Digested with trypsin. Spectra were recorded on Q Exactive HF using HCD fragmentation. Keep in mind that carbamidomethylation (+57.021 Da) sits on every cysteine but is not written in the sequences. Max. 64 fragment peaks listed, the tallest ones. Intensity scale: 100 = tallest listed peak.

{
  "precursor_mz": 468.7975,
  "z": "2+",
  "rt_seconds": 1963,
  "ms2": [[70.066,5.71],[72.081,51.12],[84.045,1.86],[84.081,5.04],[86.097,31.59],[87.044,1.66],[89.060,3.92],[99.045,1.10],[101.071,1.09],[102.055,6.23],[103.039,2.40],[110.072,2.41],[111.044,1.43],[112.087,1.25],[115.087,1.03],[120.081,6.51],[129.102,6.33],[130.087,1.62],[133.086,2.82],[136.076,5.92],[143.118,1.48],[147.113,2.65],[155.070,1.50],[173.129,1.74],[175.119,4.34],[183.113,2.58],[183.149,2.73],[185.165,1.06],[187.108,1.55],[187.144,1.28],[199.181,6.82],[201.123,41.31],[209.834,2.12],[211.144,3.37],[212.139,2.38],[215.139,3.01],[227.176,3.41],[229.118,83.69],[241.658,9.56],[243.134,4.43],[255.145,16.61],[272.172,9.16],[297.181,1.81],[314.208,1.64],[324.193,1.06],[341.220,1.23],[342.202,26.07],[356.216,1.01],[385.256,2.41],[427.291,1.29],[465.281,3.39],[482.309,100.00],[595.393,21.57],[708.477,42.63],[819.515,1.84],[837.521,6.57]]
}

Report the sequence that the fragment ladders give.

The neutral mass calculated from the precursor m/z 468.7975 and charge 2+ is 935.580 Da.

In the y series, reading runs from the C-terminus and begins at water plus a proton (19.018):
y1 175.119: +156.101 = R
y2 272.172: +97.053 = P
y3 385.256: +113.084 = L/I
y4 482.309: +97.053 = P
y5 595.393: +113.084 = L/I
y6 708.477: +113.084 = L/I
y7 837.521: +129.044 = E
Gap from the last y ion to MH+: 99.07 = V

b series, read from the N-terminus, beginning at a proton (1.007):
b2 229.118: +228.111 = possibly D + L/I, or E + V, or M + P
b3 342.202: +113.084 = L/I

We match the spectrum to VELLPLPR, calculated mass 935.580 Da. The masses do not tell L from I, so that choice is not read from the ladders.

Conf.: very strong, 99%
Peak identities:
mz,ion
482.309,y(4)+
229.118,b(2)+
72.081,immonium V
708.477,y(6)+
201.123,a(2)+
86.097,immonium L/I
342.202,b(3)+
595.393,y(5)+
255.145,y(2)-NH3+
241.658,y(4)++
272.172,y(2)+
199.181,internal-LL-CO
837.521,y(7)+
102.055,immonium E
70.066,immonium P
243.134,internal-EL
175.119,y(1)+
227.176,internal-LL
465.281,y(4)-NH3+
211.144,internal-LP
215.139,internal-EL-CO
183.149,internal-LP-CO
385.256,y(3)+
84.045,immonium E-H2O
819.515,y(7)-H2O+
314.208,a(3)+
112.087,immonium R-NH3
324.193,b(3)-H2O+
356.216,internal-ELL